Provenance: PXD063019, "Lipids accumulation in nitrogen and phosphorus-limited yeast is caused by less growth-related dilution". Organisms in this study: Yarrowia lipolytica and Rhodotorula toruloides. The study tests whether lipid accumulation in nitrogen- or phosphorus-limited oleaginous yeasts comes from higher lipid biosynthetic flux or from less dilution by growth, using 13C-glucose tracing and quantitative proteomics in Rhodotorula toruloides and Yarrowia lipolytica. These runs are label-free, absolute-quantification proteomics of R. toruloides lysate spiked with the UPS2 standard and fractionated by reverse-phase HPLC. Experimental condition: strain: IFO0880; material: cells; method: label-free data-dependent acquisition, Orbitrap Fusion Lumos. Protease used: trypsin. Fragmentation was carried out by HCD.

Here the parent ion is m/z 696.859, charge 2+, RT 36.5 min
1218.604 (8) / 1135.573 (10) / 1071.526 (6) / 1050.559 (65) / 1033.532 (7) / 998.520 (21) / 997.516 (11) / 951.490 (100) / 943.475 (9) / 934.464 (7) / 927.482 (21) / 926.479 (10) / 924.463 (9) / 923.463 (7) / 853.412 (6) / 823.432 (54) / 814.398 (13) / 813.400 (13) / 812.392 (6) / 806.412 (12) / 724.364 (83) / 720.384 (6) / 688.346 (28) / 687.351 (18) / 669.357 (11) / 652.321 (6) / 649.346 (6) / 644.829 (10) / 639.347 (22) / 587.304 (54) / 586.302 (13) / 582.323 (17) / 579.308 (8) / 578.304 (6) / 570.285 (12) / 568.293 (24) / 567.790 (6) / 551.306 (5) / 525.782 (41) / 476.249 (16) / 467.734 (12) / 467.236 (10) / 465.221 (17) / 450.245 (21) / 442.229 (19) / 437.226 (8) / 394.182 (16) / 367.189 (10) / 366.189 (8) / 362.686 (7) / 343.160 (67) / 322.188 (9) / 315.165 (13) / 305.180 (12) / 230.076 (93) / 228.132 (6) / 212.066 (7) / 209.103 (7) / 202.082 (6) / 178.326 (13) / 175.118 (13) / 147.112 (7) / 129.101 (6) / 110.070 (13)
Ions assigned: y1 (175.118) | y2 (322.188) | y3 (450.245) | y4 (587.304) | y5 (724.364) | y5^2 (362.686) | y6 (823.432) | y7 (951.490) | y7^2 (476.249) | y8 (1050.559) | y8^2 (525.782) | y9^2 (582.323) | y10^2 (639.347) | b2 (230.076) | b3 (343.160) | b4 (442.229) | b5 (570.285) | b6 (669.357) | b7 (806.412) | b8 (943.475) | b9 (1071.526) | b10 (1218.604) | y7-17 (934.464) | y7-17^2 (467.734) | y8-17 (1033.532) | b2-18 (212.066) | a2 (202.082) | a3 (315.165) | precursor-17^2 (688.346) | internal NI (228.132) | immonium H (110.070)
Plausible peptides:
1. DNIVQVHHQFR - 99%
Precursor neutral mass: 1391.703 Da | Order taken from the database: none